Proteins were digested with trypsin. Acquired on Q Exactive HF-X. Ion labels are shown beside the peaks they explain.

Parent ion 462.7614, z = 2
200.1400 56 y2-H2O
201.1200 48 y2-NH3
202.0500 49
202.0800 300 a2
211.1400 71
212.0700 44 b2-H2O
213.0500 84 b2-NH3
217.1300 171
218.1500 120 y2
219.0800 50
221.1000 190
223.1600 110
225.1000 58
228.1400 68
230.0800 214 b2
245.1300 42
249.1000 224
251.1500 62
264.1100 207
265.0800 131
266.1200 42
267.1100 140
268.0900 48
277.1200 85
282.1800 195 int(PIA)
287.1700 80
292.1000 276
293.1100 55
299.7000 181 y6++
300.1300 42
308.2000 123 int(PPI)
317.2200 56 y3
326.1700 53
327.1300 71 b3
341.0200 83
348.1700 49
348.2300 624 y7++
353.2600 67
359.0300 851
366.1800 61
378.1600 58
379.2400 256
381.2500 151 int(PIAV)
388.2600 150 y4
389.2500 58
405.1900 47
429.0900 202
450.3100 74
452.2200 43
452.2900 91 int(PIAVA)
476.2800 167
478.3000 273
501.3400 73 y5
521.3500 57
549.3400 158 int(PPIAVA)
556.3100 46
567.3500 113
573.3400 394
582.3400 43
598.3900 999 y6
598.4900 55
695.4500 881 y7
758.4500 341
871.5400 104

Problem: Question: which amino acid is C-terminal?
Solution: Lysine, i.e. K.

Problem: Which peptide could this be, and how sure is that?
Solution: NDPPIAVAK, near certain, 99%